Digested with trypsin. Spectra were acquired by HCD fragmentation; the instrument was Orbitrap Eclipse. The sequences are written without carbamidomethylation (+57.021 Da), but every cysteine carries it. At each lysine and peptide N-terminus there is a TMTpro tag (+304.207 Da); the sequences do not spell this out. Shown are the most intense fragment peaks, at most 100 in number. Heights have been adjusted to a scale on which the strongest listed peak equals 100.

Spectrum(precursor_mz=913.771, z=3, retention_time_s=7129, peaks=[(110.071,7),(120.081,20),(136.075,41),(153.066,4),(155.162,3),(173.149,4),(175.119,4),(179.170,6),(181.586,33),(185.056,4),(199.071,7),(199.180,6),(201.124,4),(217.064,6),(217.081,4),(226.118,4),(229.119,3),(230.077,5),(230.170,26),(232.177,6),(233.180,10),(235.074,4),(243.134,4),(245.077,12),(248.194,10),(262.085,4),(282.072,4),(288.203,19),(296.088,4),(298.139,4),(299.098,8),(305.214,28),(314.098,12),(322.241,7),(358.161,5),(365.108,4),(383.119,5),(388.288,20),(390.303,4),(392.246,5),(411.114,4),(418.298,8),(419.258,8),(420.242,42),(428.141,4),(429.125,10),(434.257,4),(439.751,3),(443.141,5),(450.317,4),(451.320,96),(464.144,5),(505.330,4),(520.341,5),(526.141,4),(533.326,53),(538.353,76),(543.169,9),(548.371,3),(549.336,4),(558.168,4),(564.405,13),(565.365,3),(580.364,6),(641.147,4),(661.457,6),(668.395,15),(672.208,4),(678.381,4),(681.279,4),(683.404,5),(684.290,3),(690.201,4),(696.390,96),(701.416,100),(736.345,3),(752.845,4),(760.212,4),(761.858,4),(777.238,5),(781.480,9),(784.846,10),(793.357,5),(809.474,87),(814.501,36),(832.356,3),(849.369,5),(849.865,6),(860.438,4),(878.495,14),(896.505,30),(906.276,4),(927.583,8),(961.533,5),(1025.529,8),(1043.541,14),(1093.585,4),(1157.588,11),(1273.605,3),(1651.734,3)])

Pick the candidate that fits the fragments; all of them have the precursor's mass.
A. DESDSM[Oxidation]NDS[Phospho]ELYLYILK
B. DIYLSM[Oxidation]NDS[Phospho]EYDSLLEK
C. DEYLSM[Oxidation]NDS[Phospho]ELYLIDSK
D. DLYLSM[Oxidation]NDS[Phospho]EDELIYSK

The answer is D. The b and y ion matches total 3 for A, 9 for B, 3 for C and 12 for D.

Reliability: 0.99
Explained peaks: 701.416: y3, 696.390: b3, 451.320: y1, 809.474: b4, 538.353: y2, 533.326: b2, 420.242: b1, 136.075: immonium Y, 814.501: y4, 896.505: b5, 305.214: intact tag, 668.395: a3, 878.495: b5-H2O, 1043.541: b6, 245.077: internal ED, 1157.588: b7, 781.480: a4, 927.583: y5, 1025.529: b6-H2O, 217.064: internal SM[Oxidation]-H2O, 358.161: internal DEL, 230.077: internal ND, 520.341: y2-H2O, 464.144: internal SM[Oxidation]ND, 392.246: a1, 683.404: y3-H2O, 235.074: internal SM[Oxidation], 262.085: internal M[Oxidation]N, 217.081: internal ED-CO, 505.330: a2, 201.124: internal LS, 243.134: internal EL, 1093.585: b7-CH4SO, 678.381: b3-H2O